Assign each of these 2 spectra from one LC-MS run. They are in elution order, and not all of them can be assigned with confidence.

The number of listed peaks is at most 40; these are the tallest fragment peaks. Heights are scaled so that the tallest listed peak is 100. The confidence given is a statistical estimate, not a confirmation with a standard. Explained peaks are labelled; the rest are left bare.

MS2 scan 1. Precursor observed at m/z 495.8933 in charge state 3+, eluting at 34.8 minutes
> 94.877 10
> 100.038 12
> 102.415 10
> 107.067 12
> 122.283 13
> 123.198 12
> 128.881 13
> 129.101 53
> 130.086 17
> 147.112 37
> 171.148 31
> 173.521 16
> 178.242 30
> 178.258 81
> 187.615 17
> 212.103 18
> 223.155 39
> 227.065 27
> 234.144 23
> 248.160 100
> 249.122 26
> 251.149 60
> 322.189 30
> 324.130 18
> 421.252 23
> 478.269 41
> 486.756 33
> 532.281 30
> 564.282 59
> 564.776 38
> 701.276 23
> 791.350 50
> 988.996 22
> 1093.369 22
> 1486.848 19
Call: unidentified

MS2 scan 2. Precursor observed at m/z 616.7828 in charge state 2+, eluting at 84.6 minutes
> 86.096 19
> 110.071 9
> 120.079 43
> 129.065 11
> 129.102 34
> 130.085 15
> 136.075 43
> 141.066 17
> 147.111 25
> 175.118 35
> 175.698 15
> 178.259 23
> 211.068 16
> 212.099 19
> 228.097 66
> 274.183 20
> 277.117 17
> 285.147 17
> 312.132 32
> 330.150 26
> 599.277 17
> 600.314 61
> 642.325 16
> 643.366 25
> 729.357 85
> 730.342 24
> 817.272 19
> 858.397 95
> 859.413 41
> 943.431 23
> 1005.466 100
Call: unidentified

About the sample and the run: The sample: organism: Saccharomyces cerevisiae. Digested with trypsin. The method of fragmentation was HCD.